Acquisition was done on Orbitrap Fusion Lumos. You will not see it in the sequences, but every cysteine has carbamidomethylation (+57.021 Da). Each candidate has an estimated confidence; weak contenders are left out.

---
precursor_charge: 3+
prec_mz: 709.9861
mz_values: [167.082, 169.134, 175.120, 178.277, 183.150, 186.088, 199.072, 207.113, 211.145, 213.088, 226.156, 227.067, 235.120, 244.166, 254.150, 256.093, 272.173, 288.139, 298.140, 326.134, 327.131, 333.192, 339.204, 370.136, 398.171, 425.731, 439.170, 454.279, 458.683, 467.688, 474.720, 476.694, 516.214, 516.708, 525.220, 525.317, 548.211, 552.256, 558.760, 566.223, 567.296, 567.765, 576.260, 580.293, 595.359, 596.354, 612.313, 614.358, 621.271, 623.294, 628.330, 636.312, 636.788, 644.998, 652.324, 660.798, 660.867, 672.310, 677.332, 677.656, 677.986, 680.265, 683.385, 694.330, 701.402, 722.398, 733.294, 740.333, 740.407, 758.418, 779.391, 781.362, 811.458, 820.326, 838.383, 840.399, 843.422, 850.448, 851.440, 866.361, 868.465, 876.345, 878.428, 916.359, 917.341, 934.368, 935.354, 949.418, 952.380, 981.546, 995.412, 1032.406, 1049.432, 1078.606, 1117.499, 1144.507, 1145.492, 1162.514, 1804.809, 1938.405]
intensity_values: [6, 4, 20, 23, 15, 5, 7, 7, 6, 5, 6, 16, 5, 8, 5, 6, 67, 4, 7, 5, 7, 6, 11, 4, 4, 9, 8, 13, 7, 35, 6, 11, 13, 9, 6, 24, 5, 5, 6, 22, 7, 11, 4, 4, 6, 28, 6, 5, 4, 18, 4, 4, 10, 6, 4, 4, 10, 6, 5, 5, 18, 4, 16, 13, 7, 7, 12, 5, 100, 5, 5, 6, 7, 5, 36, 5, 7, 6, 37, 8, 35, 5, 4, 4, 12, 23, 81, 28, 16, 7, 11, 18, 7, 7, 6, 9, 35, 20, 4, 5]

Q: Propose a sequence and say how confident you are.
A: QGSNPHESDPLQGSAALS[+79.9663]PR
Estimated probability: 99%
Could also be: nothing close

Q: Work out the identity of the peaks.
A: y1+ 175.120, y2+ 272.173, y3+ 439.170, y4+ 552.256, y5+ 623.294, y6+ 694.330, y7+ 781.362, y8+ 838.383, b2+ 186.088, b6+ 621.271, b9+ 952.380, b9++ 476.694, b10+ 1049.432, b10++ 525.220, b11+ 1162.514, y4-H3PO4+ 454.279, y5-H3PO4+ 525.317, y6-H3PO4+ 596.354, y7-H3PO4+ 683.385, y8-H3PO4+ 740.407, y9-H3PO4+ 868.465, y9-NH3+ 949.418, y9-H2O++ 474.720, y10-H3PO4+ 981.546, y11-H3PO4+ 1078.606, b3-NH3+ 256.093, b4-NH3+ 370.136, b7-NH3+ 733.294, b8-NH3+ 820.326, b9-H2O+ 934.368, b9-NH3+ 935.354, b9-H2O++ 467.688, b10-NH3+ 1032.406, b10-H2O++ 516.214, b10-NH3++ 516.708, b11-H2O+ 1144.507, b11-NH3+ 1145.492, b12-H2O++ 636.788, precursor-H3PO4+++ 677.332, PL-CO internal 183.150, PL internal 211.145, DP internal 213.088, PH internal 235.120, PLQ internal 339.204, PHESD internal 566.223, precursor-H3PO4+++ iso1 677.656

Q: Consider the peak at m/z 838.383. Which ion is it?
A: m/z 838.383, ion y8+, the last 8 residues (GSAALSPR), charge 1+.

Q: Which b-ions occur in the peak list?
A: b2, b6, b9, b10 and b11.

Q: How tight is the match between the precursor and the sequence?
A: Against the calculated m/z of 709.9867, the error is -0.8 ppm.

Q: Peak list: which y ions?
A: y1, y2, y3, y4, y5, y6, y7 and y8.